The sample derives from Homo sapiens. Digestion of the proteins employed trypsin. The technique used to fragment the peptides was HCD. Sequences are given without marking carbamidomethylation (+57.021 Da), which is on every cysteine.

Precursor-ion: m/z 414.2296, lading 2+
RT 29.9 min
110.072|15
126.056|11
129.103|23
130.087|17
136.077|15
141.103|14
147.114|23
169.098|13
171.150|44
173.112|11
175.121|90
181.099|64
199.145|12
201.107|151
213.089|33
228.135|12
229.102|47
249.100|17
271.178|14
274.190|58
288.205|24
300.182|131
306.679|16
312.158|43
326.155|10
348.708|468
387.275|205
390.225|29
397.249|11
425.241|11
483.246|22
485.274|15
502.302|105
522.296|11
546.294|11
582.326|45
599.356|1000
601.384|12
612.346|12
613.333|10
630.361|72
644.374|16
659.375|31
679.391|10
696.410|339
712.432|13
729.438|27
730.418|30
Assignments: y1 at 175.121, y2 at 288.205, y3 at 387.275, y4 at 502.302, y5 at 599.356, y5(2+) at 300.182, y6 at 696.410, y6(2+) at 348.708, b2 at 229.102, b3 at 326.155, y2-NH3 at 271.178, y4-NH3 at 485.274, y5-NH3 at 582.326, a2 at 201.107, internal PD at 213.089, internal PDV at 312.158, internal PDVI at 425.241, internal PPDVI at 522.296
Suggested sequence: MPPDVIR
Conf.: 99%
PTMs: none
Theoretical neutral mass: 826.4371 Da
Cleavages seen: 6 of 6
From protein: Cytoplasmic dynein 2 heavy chain 1 (DYNC2H1, Q8NCM8)
Protein's organism: Homo sapiens
Observed mass: 826.445 Da